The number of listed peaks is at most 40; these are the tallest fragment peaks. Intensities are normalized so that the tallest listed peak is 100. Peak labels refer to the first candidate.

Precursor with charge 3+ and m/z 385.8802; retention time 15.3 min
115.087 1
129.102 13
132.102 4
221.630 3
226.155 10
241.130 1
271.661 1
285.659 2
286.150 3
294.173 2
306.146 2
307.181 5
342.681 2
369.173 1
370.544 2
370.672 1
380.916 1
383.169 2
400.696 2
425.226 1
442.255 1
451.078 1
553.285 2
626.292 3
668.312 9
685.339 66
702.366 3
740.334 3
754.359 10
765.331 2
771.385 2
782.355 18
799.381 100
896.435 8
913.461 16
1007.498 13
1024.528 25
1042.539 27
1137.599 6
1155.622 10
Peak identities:
132.102  y1 +L
286.150  b2 +RE
442.255  b3 +R
221.630  b3 2+
285.659  b4 2+ +Q
685.339  b5 +D
799.381  b6 +N
896.435  b7 +P
1024.528  b8 +K
425.226  b3-NH3
553.285  b4-NH3
668.312  b5-NH3
782.355  b6-NH3
1007.498  b8-NH3
771.385  a6
1155.622  precursor
226.155  internal-PK
Putative peptide: RERQDNPKL 99%
PTMs: none
Chemical formula: C47H82N18O16
Precursor error: +2.7 ppm
Source protein: Serine/threonine-protein phosphatase 4 regulatory subunit 3A (PPP4R3A, Q6IN85)
Taxon: Homo sapiens
Stretches of unproven order: R1-E2

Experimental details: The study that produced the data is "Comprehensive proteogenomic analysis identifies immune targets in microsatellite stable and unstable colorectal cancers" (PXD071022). The sample was obtained from Homo sapiens. Recorded for this sample: material: primary tumor tissue (large intestine); clinical group: colorectal adenocarcinoma; extract: HLA class I peptides (W6/32 immunoprecipitation). Sample preparation did not include digestion with a protease. Spectra from Orbitrap Ascend.